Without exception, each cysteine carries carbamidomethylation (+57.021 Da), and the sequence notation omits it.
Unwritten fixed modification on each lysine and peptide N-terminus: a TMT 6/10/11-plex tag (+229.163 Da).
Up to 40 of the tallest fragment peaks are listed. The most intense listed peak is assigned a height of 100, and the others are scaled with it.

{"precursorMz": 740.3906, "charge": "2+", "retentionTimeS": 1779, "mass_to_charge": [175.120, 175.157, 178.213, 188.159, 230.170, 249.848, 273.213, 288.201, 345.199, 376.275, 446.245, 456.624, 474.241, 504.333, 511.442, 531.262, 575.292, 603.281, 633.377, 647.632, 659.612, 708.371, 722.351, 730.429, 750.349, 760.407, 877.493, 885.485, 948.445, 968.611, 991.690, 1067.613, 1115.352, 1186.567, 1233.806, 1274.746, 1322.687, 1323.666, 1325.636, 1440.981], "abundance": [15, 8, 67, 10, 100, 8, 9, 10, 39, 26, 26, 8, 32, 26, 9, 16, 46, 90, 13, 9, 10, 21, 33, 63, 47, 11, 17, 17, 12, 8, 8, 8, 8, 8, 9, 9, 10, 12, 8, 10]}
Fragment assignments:
y_1 +K: 376.28
y_2 +Q: 504.33
y_3 +E: 633.38
y_4 +P: 730.43
y_5 +F: 877.49
b_1 +D: 345.20
b_2 +E: 474.24
b_3 +E: 603.28
b_4 +F: 750.35
a_2: 446.25
a_3: 575.29
a_4: 722.35
intact tag: 230.17
Candidates:
- DEEFPEQK 99%
Modifications: only the fixed ones; Molecular formula: C60[13C]8H104N12[15N]2O22; Bonds covered: 7 of 7; Source protein: Vinculin (Vcl, Q64727); Location: 882-889; Species: Mus musculus; Order not fixed by the main ion series: none

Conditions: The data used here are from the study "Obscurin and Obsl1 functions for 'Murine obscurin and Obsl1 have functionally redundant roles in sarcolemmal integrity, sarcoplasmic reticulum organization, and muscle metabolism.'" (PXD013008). Sampled organism(s): Mus musculus. Whole muscle lysed, acto-myosin removed by precipitation, trypsin digest, isobaric TMT labelling, pooled and fractionated by high pH reverse phase; nano UPLC C18 on Orbitrap with HCD and EThcD fragmentation. The sample: run type: fraction series; material: tibialis anterior muscle. Digested with trypsin. Setup: LTQ Orbitrap Elite, HCD.